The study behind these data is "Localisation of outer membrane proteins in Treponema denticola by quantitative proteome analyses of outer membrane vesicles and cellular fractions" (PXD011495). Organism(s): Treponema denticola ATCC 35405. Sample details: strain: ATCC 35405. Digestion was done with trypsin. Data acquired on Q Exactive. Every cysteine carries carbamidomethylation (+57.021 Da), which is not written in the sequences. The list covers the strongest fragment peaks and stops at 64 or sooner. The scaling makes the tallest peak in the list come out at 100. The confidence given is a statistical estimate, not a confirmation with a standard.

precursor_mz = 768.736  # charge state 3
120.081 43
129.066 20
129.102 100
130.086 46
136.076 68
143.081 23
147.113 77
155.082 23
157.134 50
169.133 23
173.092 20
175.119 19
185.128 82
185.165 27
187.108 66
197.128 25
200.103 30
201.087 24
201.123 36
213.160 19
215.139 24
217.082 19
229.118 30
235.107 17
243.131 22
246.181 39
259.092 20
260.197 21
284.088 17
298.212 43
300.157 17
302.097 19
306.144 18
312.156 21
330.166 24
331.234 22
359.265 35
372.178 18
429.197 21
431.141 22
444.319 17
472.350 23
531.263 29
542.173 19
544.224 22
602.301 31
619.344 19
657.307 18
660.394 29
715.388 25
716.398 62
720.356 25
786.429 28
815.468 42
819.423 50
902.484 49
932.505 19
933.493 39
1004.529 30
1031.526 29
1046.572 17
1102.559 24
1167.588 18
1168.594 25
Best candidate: YKDALEVLAGAAAEGDEELLVK 0.90
PTMs: none
Chemical formula: C102H166N24O36
Calculated mass: 2303.1897 Da
Protein: Elongation factor G (TDE_0947, Q73P52)
Residues: 202-223
Taxon: Treponema denticola
Measured neutral mass: 2303.186 Da
Annotation: y1-H2O at 129.102 | y1 at 147.113 | Imm-Y at 136.076 | b7 at 819.423 | y8 at 902.484 | y1-NH3 at 130.086 | y2 at 246.181 | y3 at 359.265 | int. AGA at 200.103 | y9 at 1031.526 | b6 at 720.356 | y10 at 1102.559 | y4 at 472.350 | int. EGDE at 431.141 | int. DALE at 429.197 | b8 at 932.505 | int. EGD at 302.097 | int. EEL at 372.178 | int. DAL at 300.157 | int. EGD-H2O at 284.088
Further peaks fit a co-eluting peptide: DVPVKEYVVVEGDTLSEIALK (3+, m/z 768.42): y2 at 260.197 | b3 at 312.156 | y3 at 331.234 | y4 at 444.319 | y6 at 660.394 | y10 at 1046.572